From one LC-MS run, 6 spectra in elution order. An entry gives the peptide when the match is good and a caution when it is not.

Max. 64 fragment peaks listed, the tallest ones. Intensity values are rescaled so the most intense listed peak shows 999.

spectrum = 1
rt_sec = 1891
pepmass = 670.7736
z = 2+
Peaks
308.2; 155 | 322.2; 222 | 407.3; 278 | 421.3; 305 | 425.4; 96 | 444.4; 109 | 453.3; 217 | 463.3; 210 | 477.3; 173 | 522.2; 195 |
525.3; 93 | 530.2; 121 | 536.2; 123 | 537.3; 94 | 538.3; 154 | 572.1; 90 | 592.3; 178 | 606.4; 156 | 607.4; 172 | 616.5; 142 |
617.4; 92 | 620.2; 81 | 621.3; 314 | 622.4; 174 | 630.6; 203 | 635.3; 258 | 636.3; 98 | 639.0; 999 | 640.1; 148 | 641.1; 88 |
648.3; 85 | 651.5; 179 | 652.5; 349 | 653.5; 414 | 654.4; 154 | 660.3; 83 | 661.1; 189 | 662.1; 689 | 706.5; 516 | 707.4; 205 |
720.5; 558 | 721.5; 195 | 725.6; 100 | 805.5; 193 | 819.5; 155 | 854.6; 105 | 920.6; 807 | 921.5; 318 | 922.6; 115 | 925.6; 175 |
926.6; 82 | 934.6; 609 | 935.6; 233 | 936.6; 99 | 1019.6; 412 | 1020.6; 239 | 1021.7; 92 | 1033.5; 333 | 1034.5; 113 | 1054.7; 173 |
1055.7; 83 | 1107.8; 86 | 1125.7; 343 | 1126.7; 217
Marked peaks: 322.2 (b2), 421.3 (b3), 463.3 (y3), 536.2 (b4), 592.3 (y4), 635.3 (b5), 636.3 (b5 M+1), 662.1 (prec-H2O++), 706.5 (y5), 707.4 (y5 M+1), 805.5 (y6), 920.6 (y7), 921.5 (y7 M+1), 1019.6 (y8), 1020.6 (y8 M+1)
Ranking:
- M[+15.9949]C[+71.0371]VDVNEC[+57.0215]QR (confidence 90%)
Chemical formula: C50H85N17O20S3 | Mass error: +0.6 ppm

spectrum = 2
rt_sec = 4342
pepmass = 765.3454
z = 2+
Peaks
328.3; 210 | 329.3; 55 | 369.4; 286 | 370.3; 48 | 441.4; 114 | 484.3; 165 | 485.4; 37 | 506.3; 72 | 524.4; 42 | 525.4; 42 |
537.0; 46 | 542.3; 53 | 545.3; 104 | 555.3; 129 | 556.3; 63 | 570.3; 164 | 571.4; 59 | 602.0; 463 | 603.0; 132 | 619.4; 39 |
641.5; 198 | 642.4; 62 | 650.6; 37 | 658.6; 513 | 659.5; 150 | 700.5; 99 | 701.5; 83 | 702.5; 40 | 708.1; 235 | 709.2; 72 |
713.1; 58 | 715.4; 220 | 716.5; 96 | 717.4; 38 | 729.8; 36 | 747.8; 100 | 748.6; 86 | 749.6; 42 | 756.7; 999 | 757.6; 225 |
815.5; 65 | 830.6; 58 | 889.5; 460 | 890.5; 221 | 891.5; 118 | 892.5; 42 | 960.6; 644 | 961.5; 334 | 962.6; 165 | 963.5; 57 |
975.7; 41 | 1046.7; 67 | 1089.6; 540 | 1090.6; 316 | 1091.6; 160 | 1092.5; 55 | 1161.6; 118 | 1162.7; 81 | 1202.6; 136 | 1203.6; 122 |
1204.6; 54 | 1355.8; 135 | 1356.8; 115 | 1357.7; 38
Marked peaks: no assignments
Ranking: no reliable match

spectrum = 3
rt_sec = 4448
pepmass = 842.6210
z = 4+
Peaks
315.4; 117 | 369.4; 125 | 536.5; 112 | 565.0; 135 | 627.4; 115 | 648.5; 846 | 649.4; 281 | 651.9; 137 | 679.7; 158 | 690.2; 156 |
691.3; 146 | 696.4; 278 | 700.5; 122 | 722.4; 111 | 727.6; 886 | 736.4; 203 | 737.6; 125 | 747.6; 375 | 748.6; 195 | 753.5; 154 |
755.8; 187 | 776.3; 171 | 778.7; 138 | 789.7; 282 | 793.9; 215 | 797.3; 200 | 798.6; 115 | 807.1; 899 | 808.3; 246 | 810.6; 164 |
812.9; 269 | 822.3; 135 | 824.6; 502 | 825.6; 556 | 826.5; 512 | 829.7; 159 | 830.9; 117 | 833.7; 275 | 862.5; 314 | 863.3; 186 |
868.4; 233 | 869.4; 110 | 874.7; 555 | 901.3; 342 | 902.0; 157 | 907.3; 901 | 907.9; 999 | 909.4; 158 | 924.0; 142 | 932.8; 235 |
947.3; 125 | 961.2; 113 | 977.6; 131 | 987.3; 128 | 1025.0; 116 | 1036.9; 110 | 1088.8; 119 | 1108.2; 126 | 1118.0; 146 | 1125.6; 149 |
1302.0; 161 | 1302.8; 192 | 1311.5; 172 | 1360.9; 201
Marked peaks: 648.5 (y6), 649.4 (y6 M+1), 747.6 (y7), 748.6 (y7 M+1), 824.6 (b17++), 909.4 (b9-NH3 or y18++), 1088.8 (b22++), 1311.5 (b27++), 1360.9 (b28++)
Ranking:
- NAEQN[+0.9840]GPVDGQGDNPGPQAAEQGTDTAVPSDSDK (confidence 20%)
- NAEQNGPVDGQGDNPGPQAAEQGTDTAVPSDSDK isolated at M+1 (confidence 20%)
- NAEQNGPVDGQGDN[+0.9840]PGPQAAEQGTDTAVPSDSDK (confidence 5%)
- another sequence or form (confidence 55%)

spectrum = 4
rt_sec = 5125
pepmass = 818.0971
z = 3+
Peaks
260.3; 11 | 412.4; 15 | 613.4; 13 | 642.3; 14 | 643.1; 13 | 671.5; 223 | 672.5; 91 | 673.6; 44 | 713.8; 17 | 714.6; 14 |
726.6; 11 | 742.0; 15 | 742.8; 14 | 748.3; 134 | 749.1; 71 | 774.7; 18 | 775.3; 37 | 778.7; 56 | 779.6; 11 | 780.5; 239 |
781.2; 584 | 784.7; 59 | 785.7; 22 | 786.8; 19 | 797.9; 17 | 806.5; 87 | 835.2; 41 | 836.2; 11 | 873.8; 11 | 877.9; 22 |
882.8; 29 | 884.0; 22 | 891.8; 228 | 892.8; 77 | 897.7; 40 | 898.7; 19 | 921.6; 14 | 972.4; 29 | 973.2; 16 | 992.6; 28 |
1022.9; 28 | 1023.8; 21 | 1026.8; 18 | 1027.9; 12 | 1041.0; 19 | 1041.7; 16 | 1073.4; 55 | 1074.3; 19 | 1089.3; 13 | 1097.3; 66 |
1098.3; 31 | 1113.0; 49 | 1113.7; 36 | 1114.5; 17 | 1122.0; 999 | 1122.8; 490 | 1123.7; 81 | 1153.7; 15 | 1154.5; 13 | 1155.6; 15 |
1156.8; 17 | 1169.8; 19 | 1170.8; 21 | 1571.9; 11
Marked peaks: 671.5 (y6), 672.5 (y6 M+1), 748.3 (y19+++), 778.7 (b13++), 780.5 (y20+++), 784.7 (y7), 882.8 (b15-H2O++), 891.8 (b15++), 897.7 (y8), 898.7 (y8 M+1), 972.4 (y16++), 1022.9 (y17++), 1073.4 (y18++), 1097.3 (b19++), 1122.0 (y19++)
Ranking:
- LPPTTTC[+71.0371]QQQKEELLPAQDIK (confidence 70%)
- another sequence or form (confidence 30%)

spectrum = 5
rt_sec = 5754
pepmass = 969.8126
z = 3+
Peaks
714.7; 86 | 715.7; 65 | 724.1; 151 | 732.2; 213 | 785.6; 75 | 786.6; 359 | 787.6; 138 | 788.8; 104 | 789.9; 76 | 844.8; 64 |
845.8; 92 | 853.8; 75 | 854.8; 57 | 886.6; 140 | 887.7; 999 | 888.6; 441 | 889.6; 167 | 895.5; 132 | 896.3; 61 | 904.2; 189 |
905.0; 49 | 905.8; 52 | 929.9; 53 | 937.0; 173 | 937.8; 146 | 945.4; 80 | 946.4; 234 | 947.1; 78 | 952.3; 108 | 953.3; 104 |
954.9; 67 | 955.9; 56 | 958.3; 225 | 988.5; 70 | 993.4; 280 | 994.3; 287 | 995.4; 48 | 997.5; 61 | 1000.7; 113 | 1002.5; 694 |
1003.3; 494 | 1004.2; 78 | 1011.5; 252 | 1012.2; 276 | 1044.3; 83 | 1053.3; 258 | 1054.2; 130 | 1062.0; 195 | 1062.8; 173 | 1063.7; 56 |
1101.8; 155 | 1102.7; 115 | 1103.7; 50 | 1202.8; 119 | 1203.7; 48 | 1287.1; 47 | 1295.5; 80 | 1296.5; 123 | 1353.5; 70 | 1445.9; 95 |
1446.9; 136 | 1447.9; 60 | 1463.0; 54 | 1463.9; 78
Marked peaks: 732.2 (y13++), 786.6 (y7), 787.6 (y7 M+1), 853.8 (b15++), 887.7 (y8), 888.6 (y8 M+1), 1000.7 (y9), 1002.5 (b18-H2O++), 1011.5 (b18++), 1062.0 (b19++), 1101.8 (y10), 1202.8 (y11), 1203.7 (y11 M+1), 1295.5 (b23++), 1445.9 (b13), 1463.0 (y13)
Ranking:
- IVQTYHVNM[+15.9949]AGTNPYTTITPQEIN[+0.9840]GK (confidence 75%)
- IVQTYHVNM[+15.9949]AGTNPYTTITPQ[+0.9840]EINGK (confidence 10%)
- another sequence or form (confidence 15%)
Localization is not certain.

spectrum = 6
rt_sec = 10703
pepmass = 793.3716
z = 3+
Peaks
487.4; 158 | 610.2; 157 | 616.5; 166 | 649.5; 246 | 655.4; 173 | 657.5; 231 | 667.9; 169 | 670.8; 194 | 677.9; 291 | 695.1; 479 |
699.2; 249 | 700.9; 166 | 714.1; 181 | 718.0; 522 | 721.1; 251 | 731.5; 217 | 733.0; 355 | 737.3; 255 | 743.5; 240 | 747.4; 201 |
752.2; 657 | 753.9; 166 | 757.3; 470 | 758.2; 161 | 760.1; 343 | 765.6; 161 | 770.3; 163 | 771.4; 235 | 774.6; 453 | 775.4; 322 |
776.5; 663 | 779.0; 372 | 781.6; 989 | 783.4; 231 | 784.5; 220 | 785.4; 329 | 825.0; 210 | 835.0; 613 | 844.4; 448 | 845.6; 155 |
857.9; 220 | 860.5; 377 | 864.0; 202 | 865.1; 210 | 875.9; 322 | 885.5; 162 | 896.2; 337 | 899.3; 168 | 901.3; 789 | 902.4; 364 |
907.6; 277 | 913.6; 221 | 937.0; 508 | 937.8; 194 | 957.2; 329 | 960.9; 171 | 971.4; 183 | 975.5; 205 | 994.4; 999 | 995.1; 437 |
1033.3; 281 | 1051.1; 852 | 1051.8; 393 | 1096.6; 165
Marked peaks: 785.4 (b14++), 994.4 (b18++), 1051.8 (b19++)
Ranking:
- RAAYLNMSEDPSHPSM[+15.9949]ALNTR isolated at M+1 (confidence 50%)
- RAAYLNMSEDPSHPSM[+15.9949]ALN[+0.9840]TR (confidence 20%)
- RAAYLNM[+15.9949]SEDPSHPSMALNTR isolated at M+1 (confidence 10%)
- RAAYLN[+0.9840]MSEDPSHPSM[+15.9949]ALNTR (confidence 10%)

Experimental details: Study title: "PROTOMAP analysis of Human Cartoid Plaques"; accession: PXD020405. The sample originates from Homo sapiens. Sample details: material: carotid atherosclerotic plaque tissue; clinical group: carotid atherosclerosis; method: SDS-PAGE in-gel tryptic digest, label-free LC-MS/MS; fraction: gel band 5. Digestion enzyme: trypsin. Tandem mass spectra were obtained by CID. Fragment m/z values are accurate only to about 0.5.